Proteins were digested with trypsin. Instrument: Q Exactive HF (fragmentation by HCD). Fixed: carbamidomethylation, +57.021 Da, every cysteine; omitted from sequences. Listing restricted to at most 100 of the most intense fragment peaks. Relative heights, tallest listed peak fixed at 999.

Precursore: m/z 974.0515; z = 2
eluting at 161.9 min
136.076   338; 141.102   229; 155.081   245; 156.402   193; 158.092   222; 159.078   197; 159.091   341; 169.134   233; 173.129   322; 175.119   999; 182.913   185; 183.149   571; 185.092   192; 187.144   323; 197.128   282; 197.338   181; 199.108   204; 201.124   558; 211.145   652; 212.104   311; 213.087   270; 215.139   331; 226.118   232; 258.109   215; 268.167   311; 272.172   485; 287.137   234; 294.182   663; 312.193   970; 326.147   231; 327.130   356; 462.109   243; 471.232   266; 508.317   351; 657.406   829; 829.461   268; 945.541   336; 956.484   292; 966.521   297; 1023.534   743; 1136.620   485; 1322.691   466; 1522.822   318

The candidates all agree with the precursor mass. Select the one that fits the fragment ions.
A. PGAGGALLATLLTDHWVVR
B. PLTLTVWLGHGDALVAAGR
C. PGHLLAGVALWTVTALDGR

Which one? B, PLTLTVWLGHGDALVAAGR. Per candidate, the matched b and y ions number 3 for A, 10 for B and 2 for C.

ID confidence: 99%
Assigned peaks: 158.092 is y1-17, 159.091 is imm. W, 173.129 is internal TV-28, 175.119 is y1, 183.149 is a2, 187.144 is internal LT-28, 197.128 is internal LT-18, 201.124 is internal TV, 211.145 is b2, 215.139 is internal LT, 294.182 is b3-18, 312.193 is b3, 508.317 is b5-18, 657.406 is y7, 829.461 is y9, 966.521 is y10, 1023.534 is y11, 1136.620 is y12, 1322.691 is y13, 1522.822 is y15